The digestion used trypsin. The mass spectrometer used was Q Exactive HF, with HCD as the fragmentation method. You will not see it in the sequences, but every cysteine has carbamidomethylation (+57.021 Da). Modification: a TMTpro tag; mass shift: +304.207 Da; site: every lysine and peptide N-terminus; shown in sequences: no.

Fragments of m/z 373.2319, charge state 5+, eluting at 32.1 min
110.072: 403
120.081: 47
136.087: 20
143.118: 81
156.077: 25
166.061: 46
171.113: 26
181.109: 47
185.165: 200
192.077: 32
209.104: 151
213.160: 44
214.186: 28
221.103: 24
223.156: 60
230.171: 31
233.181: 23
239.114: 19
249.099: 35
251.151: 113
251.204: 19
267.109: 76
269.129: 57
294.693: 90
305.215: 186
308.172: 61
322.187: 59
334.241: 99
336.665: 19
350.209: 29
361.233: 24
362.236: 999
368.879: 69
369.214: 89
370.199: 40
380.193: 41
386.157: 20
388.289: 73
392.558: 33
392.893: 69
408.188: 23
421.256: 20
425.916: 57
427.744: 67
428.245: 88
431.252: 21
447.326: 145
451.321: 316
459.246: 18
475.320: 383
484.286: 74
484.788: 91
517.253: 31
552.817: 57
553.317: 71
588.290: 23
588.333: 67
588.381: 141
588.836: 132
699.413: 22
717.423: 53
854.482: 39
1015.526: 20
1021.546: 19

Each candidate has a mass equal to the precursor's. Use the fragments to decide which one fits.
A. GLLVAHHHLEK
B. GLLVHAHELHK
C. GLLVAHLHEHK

C, peptide GLLVAHLHEHK. Series b and y, matched ions: 8 for A, 8 for B and 13 for C.

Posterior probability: 0.99
Fragment ions: 451.321 is y1, 588.381 is y2, 294.693 is y2++, 717.423 is y3, 854.482 is y4, 427.744 is y4++, 484.286 is y5++, 552.817 is y6++, 368.879 is y6+++, 588.333 is y7++, 392.558 is y7+++, 362.236 is b1, 475.320 is b2, 699.413 is y3-H2O, 350.209 is y3-H2O++, 334.241 is a1, 447.326 is a2, 143.118 is internal VA-CO, 171.113 is internal VA, 181.109 is internal AH-CO, 185.165 is internal LV-CO, 209.104 is internal AH, 213.160 is internal LV, 223.156 is internal HL-CO, 239.114 is internal HE-CO, 249.099 is internal HE-H2O, 251.151 is internal HL, 267.109 is internal HE, 308.172 is internal VAH, 322.187 is internal AHL, 380.193 is internal LHE, 421.256 is internal LVAH, 459.246 is internal AHLH, 517.253 is internal HLHE, 110.072 is immonium H, 305.215 is whole tag, 369.214 is y6+++ isotope, 553.317 is y6++ isotope